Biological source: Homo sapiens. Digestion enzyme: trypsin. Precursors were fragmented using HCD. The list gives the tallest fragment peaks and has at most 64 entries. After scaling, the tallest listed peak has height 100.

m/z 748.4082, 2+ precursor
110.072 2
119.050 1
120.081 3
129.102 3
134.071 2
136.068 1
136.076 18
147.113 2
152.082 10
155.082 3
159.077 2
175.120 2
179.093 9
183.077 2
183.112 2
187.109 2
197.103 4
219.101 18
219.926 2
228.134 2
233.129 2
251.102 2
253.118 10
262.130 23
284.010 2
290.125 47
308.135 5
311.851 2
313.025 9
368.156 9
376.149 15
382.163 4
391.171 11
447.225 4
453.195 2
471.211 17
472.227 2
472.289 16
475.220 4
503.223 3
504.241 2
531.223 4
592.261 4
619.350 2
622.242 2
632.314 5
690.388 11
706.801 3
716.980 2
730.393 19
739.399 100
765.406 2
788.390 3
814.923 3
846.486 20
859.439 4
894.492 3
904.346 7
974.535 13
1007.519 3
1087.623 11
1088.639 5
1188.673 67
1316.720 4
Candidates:
1. [Acetyl]-HQTLQGVAFPISR - very high, 99%
Mods: acetylation on the N-terminus | Chemical formula: C67H106N20O19 | Precursor error: +5.0 ppm | Explained intensity: 59% | Observed mass: 1494.802 Da | Order not shown by the fragments: G6-V7, P10-S12
Interpreted peaks: 175.120 = y1, 472.289 = y4, 619.350 = y5, 690.388 = y6, 846.486 = y8, 974.535 = y9, 1087.623 = y10, 1188.673 = y11, 1316.720 = y12, 308.135 = b2, 290.125 = b2-18, 391.171 = b3-18, 632.314 = b5-18, 788.390 = b7-18, 859.439 = b8-18, 504.241 = b9-17(2+), 152.082 = a1, 739.399 = parent-18(2+), 228.134 = internal GVA, 110.072 = immonium H, 120.081 = immonium F